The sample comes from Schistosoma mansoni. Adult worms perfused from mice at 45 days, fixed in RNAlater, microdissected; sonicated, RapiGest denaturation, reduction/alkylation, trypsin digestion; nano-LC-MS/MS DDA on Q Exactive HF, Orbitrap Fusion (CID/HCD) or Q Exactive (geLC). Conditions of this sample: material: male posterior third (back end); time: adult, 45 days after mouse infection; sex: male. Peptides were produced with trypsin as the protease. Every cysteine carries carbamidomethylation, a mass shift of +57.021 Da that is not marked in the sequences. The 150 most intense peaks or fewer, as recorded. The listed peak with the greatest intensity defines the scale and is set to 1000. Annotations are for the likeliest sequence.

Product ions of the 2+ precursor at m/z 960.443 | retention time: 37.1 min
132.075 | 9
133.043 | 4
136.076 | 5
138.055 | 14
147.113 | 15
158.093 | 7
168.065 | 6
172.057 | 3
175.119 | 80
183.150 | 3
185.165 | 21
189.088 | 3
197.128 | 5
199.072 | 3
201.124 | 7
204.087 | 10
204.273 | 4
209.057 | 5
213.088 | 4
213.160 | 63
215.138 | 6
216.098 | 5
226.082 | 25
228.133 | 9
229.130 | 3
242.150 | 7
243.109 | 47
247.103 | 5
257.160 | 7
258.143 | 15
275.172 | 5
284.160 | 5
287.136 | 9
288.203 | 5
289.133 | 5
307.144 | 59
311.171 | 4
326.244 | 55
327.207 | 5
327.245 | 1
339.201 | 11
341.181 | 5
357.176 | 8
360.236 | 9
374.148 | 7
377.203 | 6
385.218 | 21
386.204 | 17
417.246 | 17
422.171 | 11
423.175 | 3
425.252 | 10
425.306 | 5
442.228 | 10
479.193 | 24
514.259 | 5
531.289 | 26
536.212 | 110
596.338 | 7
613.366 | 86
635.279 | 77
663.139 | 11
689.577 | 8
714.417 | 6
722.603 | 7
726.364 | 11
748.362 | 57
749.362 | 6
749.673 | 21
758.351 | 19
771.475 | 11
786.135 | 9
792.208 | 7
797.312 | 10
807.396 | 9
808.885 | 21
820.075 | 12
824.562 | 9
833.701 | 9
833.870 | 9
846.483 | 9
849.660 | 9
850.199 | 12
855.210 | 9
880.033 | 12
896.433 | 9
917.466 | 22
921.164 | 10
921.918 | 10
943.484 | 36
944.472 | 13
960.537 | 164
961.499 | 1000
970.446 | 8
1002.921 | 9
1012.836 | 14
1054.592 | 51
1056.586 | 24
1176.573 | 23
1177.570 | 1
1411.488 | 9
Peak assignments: y1 +K (147.113); y2 +Q (275.172); y5 +PLQ (613.366); y6 +T (714.417); y9 +PDK (1054.592); b2 +NQ (243.109); b3 +M (374.148); y2-H2O (257.160); y2-NH3 (258.143); y3-H2O (385.218); y3-NH3 (386.204); y5-NH3 (596.338); b2-NH3 (226.082)
Candidate: NQMM[+15.9949]DTEPDKTPLQQK - 0.85
Share of listed intensity explained: 11% | Cleavages seen: 7 of 15 | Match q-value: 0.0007 | Neutral mass: 1918.871 Da